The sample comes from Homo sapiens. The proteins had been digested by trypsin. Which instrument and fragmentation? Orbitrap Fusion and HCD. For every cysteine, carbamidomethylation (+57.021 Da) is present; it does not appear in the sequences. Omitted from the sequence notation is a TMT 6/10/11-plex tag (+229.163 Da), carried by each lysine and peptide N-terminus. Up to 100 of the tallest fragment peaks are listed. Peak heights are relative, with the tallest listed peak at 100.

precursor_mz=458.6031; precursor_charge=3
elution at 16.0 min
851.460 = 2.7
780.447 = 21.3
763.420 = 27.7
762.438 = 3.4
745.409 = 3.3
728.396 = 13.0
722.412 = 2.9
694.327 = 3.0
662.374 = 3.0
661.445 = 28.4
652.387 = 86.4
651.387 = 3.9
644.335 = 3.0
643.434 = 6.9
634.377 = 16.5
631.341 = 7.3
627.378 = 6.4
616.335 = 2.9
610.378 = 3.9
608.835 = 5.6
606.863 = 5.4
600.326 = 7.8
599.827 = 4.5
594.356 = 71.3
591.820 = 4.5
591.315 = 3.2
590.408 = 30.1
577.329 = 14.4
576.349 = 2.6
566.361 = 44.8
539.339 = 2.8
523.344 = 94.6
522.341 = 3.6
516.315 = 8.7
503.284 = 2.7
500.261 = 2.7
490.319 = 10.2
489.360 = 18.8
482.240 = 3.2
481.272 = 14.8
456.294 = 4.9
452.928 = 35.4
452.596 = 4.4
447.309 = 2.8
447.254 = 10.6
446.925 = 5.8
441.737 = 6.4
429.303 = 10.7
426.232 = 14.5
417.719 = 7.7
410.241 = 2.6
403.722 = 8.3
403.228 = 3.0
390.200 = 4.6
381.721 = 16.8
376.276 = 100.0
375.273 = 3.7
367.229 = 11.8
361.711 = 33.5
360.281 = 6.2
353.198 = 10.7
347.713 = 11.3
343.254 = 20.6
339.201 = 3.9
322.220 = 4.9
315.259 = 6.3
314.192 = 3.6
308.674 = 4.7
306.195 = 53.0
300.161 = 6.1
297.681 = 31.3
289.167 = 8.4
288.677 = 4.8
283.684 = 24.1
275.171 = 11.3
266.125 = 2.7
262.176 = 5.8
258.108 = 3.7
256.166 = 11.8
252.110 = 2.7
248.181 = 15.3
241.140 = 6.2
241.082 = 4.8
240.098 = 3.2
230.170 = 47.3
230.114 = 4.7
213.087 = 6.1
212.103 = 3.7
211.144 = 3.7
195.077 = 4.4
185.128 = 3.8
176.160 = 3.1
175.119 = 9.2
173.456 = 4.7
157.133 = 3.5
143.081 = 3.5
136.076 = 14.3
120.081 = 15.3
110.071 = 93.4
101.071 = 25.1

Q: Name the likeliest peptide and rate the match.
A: LNHQEFK
Confidence in the match: 0.98
Other contenders: none found

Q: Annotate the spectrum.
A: 101.071 [imm(Q)], 110.071 [imm(H)], 120.081 [imm(F)], 230.114 [internal QE-28], 230.170 [tag ion], 240.098 [internal QE-18], 252.110 [internal NH], 258.108 [internal QE], 262.176 [y2^2], 266.125 [internal HQ], 288.677 [b3-18^2], 289.167 [b3-17^2], 297.681 [b3^2], 315.259 [a1], 343.254 [b1], 353.198 [b4-17^2], 361.711 [b4^2], 376.276 [y1], 381.721 [y4-18^2], 417.719 [b5-17^2], 426.232 [b5^2], 429.303 [a2], 452.596 [precursor-18^3], 452.928 [precursor-17^3], 523.344 [y2], 566.361 [a3], 576.349 [b3-18], 577.329 [b3-17], 594.356 [b3], 634.377 [y3-18], 652.387 [y3], 722.412 [b4], 762.438 [y4-18], 763.420 [y4-17], 780.447 [y4], 851.460 [b5]

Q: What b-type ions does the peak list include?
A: b1, b3, b4 and b5.

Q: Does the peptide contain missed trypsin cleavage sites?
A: Count: 0.

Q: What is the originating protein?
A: Spectrin alpha chain, non-erythrocytic 1 (SPTAN1, Q13813), residues 2343 to 2349.